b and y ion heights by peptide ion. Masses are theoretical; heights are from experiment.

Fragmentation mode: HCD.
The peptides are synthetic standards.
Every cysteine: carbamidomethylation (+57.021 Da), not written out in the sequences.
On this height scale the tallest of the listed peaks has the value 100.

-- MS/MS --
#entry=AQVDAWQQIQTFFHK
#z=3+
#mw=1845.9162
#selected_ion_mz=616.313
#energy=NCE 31
# m/z	height %	Ion
147.113	12	y1
200.103	100	b2
284.172	21	y2
299.171	10	b3
414.198	4	b4
431.240	16	y3
485.235	7	b5
578.309	14	y4
588.812	9	y9++
671.315	3	b6
679.356	30	y5
681.851	17	y10++
717.370	15	y11++
774.883	22	y12++
799.373	2	b7
807.415	39	y6
824.418	25	y13++
920.499	33	y7
927.432	2	b8
1048.557	31	y8
1176.616	20	y9

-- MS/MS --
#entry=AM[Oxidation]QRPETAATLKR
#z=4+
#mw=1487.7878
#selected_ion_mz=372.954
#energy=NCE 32
# m/z	height %	Ion
175.119	85	y1
208.653	9	y3++
219.080	26	b2
220.478	11	y6+++
252.123	4	b4++
254.161	2	y7+++
259.176	32	y4++
294.695	46	y5++
303.214	87	y2
329.526	13	y9+++
330.214	48	y6++
347.138	12	b3
380.737	35	y7++
381.560	4	y10+++
415.695	39	b7++
416.298	74	y3
424.246	12	y11+++
445.259	2	y8++
451.213	2	b8++
493.785	46	y9++
503.239	41	b4
517.346	100	y4
571.836	8	y10++
588.383	89	y5
600.292	26	b5
635.865	6	y11++
659.420	30	y6
729.335	3	b6
760.468	59	y7
830.383	30	b7
889.510	33	y8
901.420	3	b8
986.563	4	y9

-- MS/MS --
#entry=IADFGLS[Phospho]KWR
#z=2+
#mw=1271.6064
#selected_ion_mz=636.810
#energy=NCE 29
# m/z	height %	Ion
175.119	25	y1
185.128	66	b2
300.155	100	b3
361.198	26	y2
413.702	10	y6++
447.224	7	b4
487.236	63	y7++
489.293	23	y3
504.245	14	b5
544.750	67	y8++
580.268	50	y9++
656.292	15	y4
826.397	41	y6
973.466	26	y7
1088.492	37	y8
1159.530	16	y9

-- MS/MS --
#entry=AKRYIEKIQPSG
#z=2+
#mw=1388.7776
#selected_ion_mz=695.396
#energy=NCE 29
# m/z	height %	Ion
163.071	11	y2
260.124	100	y3
356.240	3	b3
388.183	10	y4
445.266	4	b7++
501.808	10	b8++
565.838	36	b9++
614.364	8	b10++
632.388	5	b5
657.880	10	b11++
761.430	11	b6
889.525	15	b7
1002.609	17	b8
1130.668	58	b9

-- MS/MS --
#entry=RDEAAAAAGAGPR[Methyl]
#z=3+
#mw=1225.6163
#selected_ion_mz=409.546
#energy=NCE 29
# m/z	height %	Ion
172.108	4	y3++
189.135	8	y1
207.627	2	y4++
236.137	1	y5++
271.656	1	y6++
272.135	5	b2
286.187	7	y2
307.648	8	b6++
343.167	9	b7++
343.209	34	y3
378.685	4	b8++
401.178	4	b3
414.246	26	y4
471.267	100	y5
472.215	11	b4
542.305	39	y6
543.252	43	b5
613.342	16	y7
614.289	86	b6
684.379	4	y8
685.326	72	b7
756.363	5	b8
813.385	8	b9

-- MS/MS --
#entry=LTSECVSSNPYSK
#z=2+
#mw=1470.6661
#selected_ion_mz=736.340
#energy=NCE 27
# m/z	height %	Ion
147.113	6	y1
215.139	27	b2
234.145	13	y2
302.171	2	b3
397.208	5	y3
431.214	9	b4
494.261	41	y4
521.237	17	y9++
585.758	4	y10++
591.244	6	b5
608.304	12	y5
629.274	15	y11++
679.798	14	y12++
690.313	10	b6
695.336	23	y6
777.345	2	b7
782.368	100	y7
881.436	43	y8
978.420	4	b9
1041.467	49	y9
1170.510	16	y10
1238.536	2	b11
1257.542	46	y11
1358.589	5	y12

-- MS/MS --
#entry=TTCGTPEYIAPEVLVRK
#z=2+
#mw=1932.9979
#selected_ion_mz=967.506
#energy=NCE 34
# m/z	height %	Ion
147.113	3	y1
203.103	3	b2
303.214	4	y2
402.282	3	y3
420.155	4	b4
515.366	3	y4
614.435	7	y5
707.409	7	y12++
840.530	39	y7
911.567	37	y8
1024.651	19	y9
1187.715	23	y10
1316.757	8	y11
1413.810	100	y12
1571.879	8	y14

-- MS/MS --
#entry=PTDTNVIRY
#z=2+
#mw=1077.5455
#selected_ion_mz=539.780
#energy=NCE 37
# m/z	height %	Ion
182.081	16	y1
199.108	10	b2
314.135	9	b3
338.182	9	y2
451.266	15	y3
550.335	13	y4
664.378	18	y5
765.425	69	y6
880.452	65	y7
981.500	100	y8

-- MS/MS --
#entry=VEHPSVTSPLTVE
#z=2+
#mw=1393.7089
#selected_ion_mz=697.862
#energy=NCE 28
# m/z	height %	Ion
148.060	40	y1
229.118	5	b2
247.129	100	y2
348.177	27	y3
366.177	26	b3
461.261	2	y4
467.735	18	b9++
524.277	16	b10++
550.262	3	b5
558.313	32	y5
574.801	69	b11++
624.335	11	b12++
645.345	5	y6
649.330	18	b6
750.378	21	b7
837.410	77	b8
934.463	2	b9
1029.546	3	y10
1047.547	71	b10
1148.595	55	b11
1247.663	8	b12